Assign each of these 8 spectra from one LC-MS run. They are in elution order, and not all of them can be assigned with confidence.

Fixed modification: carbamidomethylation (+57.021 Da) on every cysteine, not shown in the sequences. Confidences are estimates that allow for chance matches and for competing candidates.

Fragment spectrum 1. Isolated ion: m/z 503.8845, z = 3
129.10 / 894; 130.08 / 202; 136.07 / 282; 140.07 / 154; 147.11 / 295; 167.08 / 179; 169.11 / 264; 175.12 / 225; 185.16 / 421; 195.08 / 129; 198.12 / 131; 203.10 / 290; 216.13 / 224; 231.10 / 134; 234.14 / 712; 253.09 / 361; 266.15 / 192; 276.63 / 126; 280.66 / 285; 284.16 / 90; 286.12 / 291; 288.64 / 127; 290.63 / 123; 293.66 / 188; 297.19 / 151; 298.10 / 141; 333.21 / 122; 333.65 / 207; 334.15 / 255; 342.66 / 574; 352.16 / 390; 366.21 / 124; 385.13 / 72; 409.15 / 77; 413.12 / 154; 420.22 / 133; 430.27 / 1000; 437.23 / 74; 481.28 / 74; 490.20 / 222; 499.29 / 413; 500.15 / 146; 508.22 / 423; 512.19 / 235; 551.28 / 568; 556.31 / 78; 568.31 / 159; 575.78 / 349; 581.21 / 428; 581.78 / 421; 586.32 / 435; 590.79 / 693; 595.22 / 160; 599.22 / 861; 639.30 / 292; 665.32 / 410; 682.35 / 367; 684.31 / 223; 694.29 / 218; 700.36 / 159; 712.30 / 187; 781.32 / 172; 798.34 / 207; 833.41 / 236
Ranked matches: {"VDHCSLNSS[+79.9663]PVSK": "98%"}
Calculated mass: 1508.6331 Da | Termini: one end was not made by the enzyme
What each peak is: y4 (430.27), y1-H2O (129.10), b5 (599.22), y2 (234.14), y6-H3PO4 (586.32), b5-H2O (581.21), y5-H3PO4 (499.29), b3 (352.16), y1 (147.11), b3-H2O (334.15), b4 (512.19), y2-H2O (216.13), b6-H2O (694.29), y7 (798.34), y1-NH3 (130.08), internal PVS-H2O (266.15), y6-H3PO4++ (293.66), b6 (712.30), y7-NH3 (781.32), y7-H3PO4 (700.36), internal DHC (413.12), internal DHCS (500.15), y3 (333.21), internal PVS (284.16), internal HCS (385.13)

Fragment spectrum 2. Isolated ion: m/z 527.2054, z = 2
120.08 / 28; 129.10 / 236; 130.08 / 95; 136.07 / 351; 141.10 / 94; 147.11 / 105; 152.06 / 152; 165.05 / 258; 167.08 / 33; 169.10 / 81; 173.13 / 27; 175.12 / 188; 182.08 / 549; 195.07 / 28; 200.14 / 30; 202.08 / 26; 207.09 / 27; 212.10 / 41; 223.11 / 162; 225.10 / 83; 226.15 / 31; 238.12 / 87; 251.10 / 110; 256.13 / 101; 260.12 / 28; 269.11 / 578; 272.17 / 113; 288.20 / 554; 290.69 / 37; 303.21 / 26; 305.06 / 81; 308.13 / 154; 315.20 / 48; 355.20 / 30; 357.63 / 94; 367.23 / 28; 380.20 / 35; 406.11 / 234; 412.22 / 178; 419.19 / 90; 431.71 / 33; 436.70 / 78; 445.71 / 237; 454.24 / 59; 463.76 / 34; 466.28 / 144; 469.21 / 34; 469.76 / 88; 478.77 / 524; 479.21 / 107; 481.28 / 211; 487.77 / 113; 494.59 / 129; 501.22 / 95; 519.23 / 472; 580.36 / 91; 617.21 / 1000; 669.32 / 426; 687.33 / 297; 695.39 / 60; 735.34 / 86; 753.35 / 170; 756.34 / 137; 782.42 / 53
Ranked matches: {"SHT[+79.9663]PNPASY": "75%", "S[+79.9663]HTPNPASY": "20%"}
What each peak is, taking the likeliest candidate: b5 (617.21), y2 (269.11), y1 (182.08), b5-H3PO4 (519.23), immonium Y (136.07), b3 (406.11), b3-H3PO4 (308.13), y2-H2O (251.10), internal PAS (256.13), internal PA-CO (141.10), b6++ (357.63), y4-H2O (419.19), internal PAS-H2O (238.12), b2 (225.10), internal PA (169.10), internal PN (212.10), b5-H3PO4++ (260.12), b2-H2O (207.09)

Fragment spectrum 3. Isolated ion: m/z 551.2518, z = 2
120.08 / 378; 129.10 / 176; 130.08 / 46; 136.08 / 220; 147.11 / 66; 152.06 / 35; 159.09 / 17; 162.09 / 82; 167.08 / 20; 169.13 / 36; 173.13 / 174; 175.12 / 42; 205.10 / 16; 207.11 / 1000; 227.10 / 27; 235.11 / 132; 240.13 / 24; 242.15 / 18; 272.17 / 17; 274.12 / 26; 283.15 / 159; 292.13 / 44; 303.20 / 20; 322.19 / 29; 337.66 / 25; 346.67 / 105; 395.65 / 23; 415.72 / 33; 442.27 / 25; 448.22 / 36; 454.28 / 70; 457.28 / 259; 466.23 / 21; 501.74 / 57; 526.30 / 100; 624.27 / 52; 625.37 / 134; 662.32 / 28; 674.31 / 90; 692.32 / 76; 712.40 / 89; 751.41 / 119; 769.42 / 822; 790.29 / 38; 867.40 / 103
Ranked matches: {"SFGSVS[+79.9663]PGGVK": "99%"}
Calculated mass: 1100.4903 Da | Termini: one end was not made by the enzyme
What each peak is: a2 (207.11), y9-H3PO4 (769.42), immonium F (120.08), y5 (457.28), y1-H2O (129.10), y7-H3PO4 (625.37), b2 (235.11), y9 (867.40), y6-H3PO4 (526.30), y8-H3PO4 (712.40), y1 (147.11), y6 (624.27), y1-NH3 (130.08), b3 (292.13), b3-H2O (274.12), y3 (303.20), internal FG (205.10)

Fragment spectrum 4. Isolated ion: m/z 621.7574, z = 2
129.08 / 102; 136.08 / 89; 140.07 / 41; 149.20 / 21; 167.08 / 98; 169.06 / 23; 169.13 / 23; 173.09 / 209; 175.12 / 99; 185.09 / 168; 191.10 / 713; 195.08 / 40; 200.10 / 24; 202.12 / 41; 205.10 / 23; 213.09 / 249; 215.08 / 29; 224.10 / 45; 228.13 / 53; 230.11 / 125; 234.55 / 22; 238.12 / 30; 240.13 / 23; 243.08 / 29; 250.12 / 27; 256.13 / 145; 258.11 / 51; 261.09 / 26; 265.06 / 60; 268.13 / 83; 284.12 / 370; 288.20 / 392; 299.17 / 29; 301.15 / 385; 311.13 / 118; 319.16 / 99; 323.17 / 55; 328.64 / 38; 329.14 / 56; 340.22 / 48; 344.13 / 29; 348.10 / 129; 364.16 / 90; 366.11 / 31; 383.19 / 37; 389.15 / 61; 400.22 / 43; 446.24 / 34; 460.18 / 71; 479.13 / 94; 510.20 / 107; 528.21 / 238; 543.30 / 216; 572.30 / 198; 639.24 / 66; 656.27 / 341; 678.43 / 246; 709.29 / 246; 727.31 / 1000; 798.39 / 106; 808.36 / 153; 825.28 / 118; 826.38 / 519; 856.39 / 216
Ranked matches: {"S[+79.9663]PTMEQAVQTA": "98%"}
Calculated mass: 1241.4999 Da | Termini: one end was not made by the enzyme
What each peak is: b7-H3PO4 (727.31), y2 (191.10), b8-H3PO4 (826.38), y3-H2O (301.15), b6-H3PO4 (656.27), b5-H3PO4 (528.21), y2-H2O (173.09), b3-H2O (348.10), internal QT (230.11), b7 (825.28), internal EQA-H2O (311.13), y3 (319.16), b2-H3PO4 (167.08), b4-H2O (479.13), b3-H3PO4 (268.13), internal MEQ (389.15), b2 (265.06), internal EQA (329.14), internal VQ (228.13), internal EQ (258.11), y4-H2O (400.22), internal QT-CO (202.12), b3 (366.11), internal QAV (299.17), internal ME-H2O (243.08), internal ME (261.09), internal QA (200.10)

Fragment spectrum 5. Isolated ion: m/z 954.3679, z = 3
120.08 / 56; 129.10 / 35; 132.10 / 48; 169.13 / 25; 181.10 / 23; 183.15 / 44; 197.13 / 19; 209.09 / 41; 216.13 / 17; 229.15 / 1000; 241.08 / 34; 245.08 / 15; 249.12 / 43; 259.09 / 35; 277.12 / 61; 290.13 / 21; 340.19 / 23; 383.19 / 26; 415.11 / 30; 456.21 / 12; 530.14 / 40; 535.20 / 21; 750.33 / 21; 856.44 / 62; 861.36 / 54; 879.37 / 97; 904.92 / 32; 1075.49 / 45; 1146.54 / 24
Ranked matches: {"FEEESKEPVADEEEEDS[+79.9663]DDDVEPI": "90%"}
Calculated mass: 2860.0859 Da | Termini: one end was not made by the enzyme
What each peak is: y2 (229.15), b7 (879.37), b2 (277.12), immonium F (120.08), b7-H2O (861.36), y1 (132.10), b9 (1075.49), a2 (249.12), internal EE (259.09), internal EE-H2O (241.08), internal PVAD (383.19), internal PV-CO (169.13), b10 (1146.54), y3-H2O (340.19), b4 (535.20), b6 (750.33), internal PV (197.13), internal SK (216.13), internal DE (245.08)

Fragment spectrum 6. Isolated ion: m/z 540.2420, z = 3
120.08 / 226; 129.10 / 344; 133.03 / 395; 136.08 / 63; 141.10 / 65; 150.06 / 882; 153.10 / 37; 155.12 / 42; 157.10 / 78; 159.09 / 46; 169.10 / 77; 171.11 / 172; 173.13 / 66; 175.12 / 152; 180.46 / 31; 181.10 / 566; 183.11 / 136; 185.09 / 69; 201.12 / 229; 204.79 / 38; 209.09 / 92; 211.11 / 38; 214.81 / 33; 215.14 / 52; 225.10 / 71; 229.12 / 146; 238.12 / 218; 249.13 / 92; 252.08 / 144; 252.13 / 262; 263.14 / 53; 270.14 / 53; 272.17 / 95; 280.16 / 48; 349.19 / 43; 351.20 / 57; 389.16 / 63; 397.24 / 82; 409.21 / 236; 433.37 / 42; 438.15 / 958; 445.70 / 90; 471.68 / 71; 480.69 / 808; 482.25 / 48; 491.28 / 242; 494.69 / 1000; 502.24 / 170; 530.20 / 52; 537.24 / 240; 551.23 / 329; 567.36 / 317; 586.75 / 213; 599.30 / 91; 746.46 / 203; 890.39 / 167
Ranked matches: {"SHS[+79.9663]THMNILAPTVM": "65%", "SHST[+79.9663]HMNILAPTVM": "25%", "S[+79.9663]HSTHMNILAPTVM": "10%"}
What each peak is, taking the likeliest candidate: b8++ (494.69), b7++ (438.15), y1 (150.06), b9++ (551.23), internal APT-H2O (252.13), b10++ (586.75), b9-H3PO4++ (502.24), b8-H3PO4 (890.39), y2 (249.13), b8-H3PO4++ (445.70), b2 (225.10), b7-H3PO4++ (389.16), internal APT (270.14)

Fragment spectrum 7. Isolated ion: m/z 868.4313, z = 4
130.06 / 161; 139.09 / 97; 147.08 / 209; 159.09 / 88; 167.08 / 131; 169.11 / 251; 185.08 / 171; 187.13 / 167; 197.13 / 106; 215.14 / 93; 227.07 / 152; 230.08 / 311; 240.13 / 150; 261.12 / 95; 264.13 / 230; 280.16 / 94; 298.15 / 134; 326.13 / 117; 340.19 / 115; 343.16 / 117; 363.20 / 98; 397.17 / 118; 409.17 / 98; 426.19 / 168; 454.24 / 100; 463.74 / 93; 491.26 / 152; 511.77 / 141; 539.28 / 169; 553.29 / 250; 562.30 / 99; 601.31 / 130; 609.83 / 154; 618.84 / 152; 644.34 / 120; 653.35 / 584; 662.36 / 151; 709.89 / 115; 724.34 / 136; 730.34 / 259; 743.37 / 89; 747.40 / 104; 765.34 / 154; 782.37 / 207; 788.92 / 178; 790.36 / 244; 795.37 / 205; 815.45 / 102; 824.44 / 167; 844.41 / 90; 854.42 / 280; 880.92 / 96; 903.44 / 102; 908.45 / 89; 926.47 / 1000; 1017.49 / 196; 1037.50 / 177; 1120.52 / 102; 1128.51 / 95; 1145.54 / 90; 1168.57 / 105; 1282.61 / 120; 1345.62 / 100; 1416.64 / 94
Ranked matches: {"S[+79.9663]PPVQPHTPVTISLGTAPSLQNNQPVEFNHAI": "95%"}
Calculated mass: 3469.7031 Da | Termini: one end was not made by the enzyme
What each peak is: y8 (926.47), y15++ (854.42), y6 (730.34), b3-H3PO4 (264.13), y9-NH3 (1037.50), b5-H3PO4 (491.26), b12-H3PO4++ (618.84), b13-H3PO4++ (662.36), b10-H3PO4++ (511.77), internal PVEFNH (724.34), b2-H3PO4 (167.08), y5 (601.31), y11 (1282.61), y3 (340.19), y10 (1168.57), b15-H3PO4++ (747.40), b10 (1120.52), y4 (454.24), b11-H3PO4++ (562.30), b4-H3PO4 (363.20), y16-H2O++ (880.92), y8++ (463.74), y8-H2O (908.45)

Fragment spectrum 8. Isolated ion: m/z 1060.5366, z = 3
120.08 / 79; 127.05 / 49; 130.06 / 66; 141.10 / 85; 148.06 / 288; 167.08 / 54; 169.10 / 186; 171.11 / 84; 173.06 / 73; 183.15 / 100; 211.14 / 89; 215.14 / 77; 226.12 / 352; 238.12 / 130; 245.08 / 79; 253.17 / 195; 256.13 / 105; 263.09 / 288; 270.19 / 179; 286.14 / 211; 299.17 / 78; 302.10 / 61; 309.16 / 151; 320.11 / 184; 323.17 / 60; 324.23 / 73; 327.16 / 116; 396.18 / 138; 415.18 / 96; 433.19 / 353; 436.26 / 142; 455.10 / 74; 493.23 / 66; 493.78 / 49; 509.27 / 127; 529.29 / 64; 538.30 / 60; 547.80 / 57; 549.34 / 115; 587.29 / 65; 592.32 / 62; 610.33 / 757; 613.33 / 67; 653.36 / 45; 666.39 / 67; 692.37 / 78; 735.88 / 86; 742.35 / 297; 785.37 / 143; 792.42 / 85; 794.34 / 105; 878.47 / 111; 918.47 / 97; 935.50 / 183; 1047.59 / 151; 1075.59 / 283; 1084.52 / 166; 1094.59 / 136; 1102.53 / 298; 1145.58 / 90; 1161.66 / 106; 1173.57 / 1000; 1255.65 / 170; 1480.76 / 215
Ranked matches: {"IRPSSS[+79.9663]PPTVAPASASLPQPILSNQGILGDE": "60%", "IRPSS[+79.9663]SPPTVAPASASLPQPILSNQGILGDE": "15%", "IRPS[+79.9663]SSPPTVAPASASLPQPILSNQGILGDE": "15%"}
What each peak is, taking the likeliest candidate: b11 (1173.57), b6-H3PO4 (610.33), y4 (433.19), internal PQ (226.12), b10 (1102.53), y1 (148.06), y2 (263.09), b11-H3PO4 (1075.59), y14 (1480.76), internal LGD (286.14), b2-NH3 (253.17), internal AP (169.10), y3 (320.11), b2 (270.19), y12 (1255.65), b10-H2O (1084.52), b16-NH3++ (785.37), internal LPQP (436.26), internal PAS-H2O (238.12), internal APAS (327.16), internal PQPIL (549.34), internal PAS (256.13), internal LP-CO (183.15), y4-H2O (415.18), internal LP (211.14), internal AP-CO (141.10), internal VA (171.11), y2-H2O (245.08), internal QGI (299.17), internal GD (173.06), internal PIL (324.23), b9-H2O++ (493.23), b11++ (587.29), y3-H2O (302.10), internal PQP (323.17), b11-H3PO4++ (538.30), internal PILSNQ (653.36)

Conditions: Sample from Homo sapiens. Experimental condition: material: cancer cell line. Digestion of the proteins employed trypsin. Recorded on Q Exactive Plus.